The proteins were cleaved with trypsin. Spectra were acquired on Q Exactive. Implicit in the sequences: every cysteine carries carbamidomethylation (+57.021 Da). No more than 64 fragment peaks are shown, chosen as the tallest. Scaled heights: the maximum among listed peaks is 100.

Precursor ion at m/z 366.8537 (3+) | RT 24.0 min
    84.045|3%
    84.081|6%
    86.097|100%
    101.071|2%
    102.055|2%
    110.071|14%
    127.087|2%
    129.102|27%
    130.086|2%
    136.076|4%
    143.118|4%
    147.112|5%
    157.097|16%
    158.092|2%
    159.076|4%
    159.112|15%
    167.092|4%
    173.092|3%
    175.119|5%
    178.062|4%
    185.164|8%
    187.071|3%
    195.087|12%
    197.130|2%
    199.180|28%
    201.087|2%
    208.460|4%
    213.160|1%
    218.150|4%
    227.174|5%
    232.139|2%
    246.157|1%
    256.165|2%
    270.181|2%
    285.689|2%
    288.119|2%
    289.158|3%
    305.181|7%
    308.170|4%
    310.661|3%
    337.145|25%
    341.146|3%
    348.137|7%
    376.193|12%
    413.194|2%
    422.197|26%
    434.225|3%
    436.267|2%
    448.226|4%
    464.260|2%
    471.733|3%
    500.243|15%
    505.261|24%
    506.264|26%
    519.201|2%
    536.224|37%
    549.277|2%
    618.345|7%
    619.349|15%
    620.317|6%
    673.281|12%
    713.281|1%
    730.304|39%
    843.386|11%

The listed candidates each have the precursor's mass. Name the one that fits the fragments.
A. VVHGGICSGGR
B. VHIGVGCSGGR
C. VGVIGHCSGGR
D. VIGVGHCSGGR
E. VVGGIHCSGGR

Option C.

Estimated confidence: 0.99
Fragment ions: {"86.097": "imm L/I", "110.071": "imm H", "129.102": "a2", "157.097": "b2", "158.092": "y1-NH3", "167.092": "int GH-CO", "175.119": "y1", "185.164": "int VI-CO", "195.087": "int GH", "213.160": "int VI", "232.139": "y2", "256.165": "b3", "270.181": "int GVI", "289.158": "y3", "308.170": "int IGH", "337.145": "y6^2", "376.193": "y4", "413.194": "y8-H2O^2", "422.197": "y8^2", "471.733": "y9^2", "500.243": "y10^2", "519.201": "y5-NH3", "536.224": "y5", "673.281": "y6", "713.281": "y7-NH3", "730.304": "y7", "843.386": "y8"}